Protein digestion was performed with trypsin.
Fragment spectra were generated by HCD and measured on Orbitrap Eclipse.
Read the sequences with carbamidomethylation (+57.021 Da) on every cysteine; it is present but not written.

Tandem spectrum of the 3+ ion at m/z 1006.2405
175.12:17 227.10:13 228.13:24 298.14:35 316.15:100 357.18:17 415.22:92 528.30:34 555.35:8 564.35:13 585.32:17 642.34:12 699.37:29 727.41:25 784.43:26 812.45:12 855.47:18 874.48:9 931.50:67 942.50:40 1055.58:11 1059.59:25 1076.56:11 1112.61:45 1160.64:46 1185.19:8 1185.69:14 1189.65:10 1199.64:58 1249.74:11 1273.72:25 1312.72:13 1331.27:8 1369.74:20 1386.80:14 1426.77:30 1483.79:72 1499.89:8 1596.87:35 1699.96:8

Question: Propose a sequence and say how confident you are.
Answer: VQEYKDSLILKAELLITKGFPENIVR
Posterior probability: 99%

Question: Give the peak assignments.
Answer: 175.12 -> y1; 228.13 -> b2; 298.14 -> internal DSL-H2O; 316.15 -> internal DSL; 357.18 -> b3; 727.41 -> y6; 874.48 -> y7; 931.50 -> y8; 1059.59 -> y9; 1076.56 -> b9; 1160.64 -> y10; 1185.19 -> y21++; 1185.69 -> y21++ iso1; 1189.65 -> b10; 1273.72 -> y11; 1386.80 -> y12; 1499.89 -> y13; 1699.96 -> y15

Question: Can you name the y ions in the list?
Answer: y1, y6, y7, y8, y9, y10, y11, y12, y13, y15 and y21.

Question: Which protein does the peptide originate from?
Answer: LD45860p (REG, Q9V3P3), residues 9 to 34.